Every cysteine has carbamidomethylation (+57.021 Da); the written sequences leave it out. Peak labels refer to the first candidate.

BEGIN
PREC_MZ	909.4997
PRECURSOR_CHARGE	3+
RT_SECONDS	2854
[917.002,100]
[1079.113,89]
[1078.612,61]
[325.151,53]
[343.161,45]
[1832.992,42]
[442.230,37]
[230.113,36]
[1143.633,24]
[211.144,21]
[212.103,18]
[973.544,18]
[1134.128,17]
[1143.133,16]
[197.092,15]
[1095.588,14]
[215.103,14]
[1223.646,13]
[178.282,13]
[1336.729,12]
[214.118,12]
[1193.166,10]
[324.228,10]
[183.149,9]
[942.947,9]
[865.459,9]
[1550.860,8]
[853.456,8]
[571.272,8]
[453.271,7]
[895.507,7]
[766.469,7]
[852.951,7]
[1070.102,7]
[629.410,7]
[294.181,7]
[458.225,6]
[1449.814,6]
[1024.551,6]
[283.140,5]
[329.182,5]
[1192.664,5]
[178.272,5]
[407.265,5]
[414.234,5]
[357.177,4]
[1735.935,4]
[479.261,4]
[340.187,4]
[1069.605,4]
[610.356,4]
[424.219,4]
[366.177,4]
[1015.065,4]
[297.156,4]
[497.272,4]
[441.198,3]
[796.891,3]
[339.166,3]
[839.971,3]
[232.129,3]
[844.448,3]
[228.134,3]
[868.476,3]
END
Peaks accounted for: y_6 (629.410) | y_7 (766.469) | y_8 (895.507) | y_9 (1024.551) | y_10 (1095.588) | y_11 (1223.646) | y_12 (1336.729) | y_13 (1449.814) | y_14 (1550.860) | y_16++ (839.971) | y_17 (1735.935) | y_17++ (868.476) | y_18 (1832.992) | y_18++ (917.002) | y_19++ (973.544) | y_21++ (1078.612) | y_22++ (1143.133) | y_23++ (1192.664) | b_2 (215.103) | b_3 (343.161) | b_4 (442.230) | b_5 (571.272) | y_21-H2O++ (1069.605) | y_21-NH3++ (1070.102) | y_22-H2O++ (1134.128) | b_2-H2O (197.092) | b_3-H2O (325.151) | b_4-H2O (424.219) | a_4 (414.234) | int PL-CO (183.149) | int PL (211.144) | int PGG (212.103) | int QV (228.134) | int TQ (230.113) | int PGGA (283.140) | int PLL (324.228) | int TQV (329.182) | int QVE-H2O (339.166) | int EPL (340.187) | int QVE (357.177) | int EPLL (453.271) | int TQVE (458.225) | int PGGATL (497.272) | y_21++ M+1 (1079.113) | y_22++ M+1 (1143.633) | y_23++ M+1 (1193.166)
Suggested sequence: [Acetyl]-ATQVEPLLPGGATLLQAEEHGGLVRK
Match confidence: 0.99
Elemental formula: C120H200N34O38 | Error: +0.4 ppm | Intensity explained: 88% | Bonds covered: 17 of 25 | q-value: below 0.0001 | Species: Homo sapiens | Measured neutral mass: 2725.477 Da

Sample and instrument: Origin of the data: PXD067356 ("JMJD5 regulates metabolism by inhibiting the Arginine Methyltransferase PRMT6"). The study's record names Homo sapiens and Mus musculus. Experimental condition: genotype: JMJD5 catalytically dead mutant. The proteins had been digested by trypsin. For these measurements the instrument was Orbitrap Fusion Lumos and fragmentation was done by HCD.